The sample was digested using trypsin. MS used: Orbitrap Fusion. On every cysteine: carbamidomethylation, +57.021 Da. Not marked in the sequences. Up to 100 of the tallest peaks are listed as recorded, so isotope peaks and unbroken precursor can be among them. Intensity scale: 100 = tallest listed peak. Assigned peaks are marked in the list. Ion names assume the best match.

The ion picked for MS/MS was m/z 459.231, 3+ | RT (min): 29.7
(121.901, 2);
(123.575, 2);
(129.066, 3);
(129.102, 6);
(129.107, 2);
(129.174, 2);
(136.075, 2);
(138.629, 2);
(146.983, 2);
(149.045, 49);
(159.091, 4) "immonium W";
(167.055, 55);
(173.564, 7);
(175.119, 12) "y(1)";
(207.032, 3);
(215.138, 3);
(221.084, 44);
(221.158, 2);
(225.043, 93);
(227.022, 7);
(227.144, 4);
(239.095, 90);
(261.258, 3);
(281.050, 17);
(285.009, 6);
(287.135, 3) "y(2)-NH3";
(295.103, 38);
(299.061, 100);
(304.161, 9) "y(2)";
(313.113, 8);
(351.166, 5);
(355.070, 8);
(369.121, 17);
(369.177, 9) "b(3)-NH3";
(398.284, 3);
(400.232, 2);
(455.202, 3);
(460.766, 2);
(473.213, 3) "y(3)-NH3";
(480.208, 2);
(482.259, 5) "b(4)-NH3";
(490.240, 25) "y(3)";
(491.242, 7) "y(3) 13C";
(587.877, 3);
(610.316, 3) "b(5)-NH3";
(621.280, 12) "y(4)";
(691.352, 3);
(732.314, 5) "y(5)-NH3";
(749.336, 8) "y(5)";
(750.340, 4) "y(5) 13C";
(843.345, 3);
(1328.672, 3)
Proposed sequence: QKEIQQMWER (strong, 90%)
Formula: C59H94N18O18S; Theoretical neutral mass: 1374.6714 Da; Explained intensity: 15%; Bond coverage: 5 of 9; Measured neutral mass: 1374.671 Da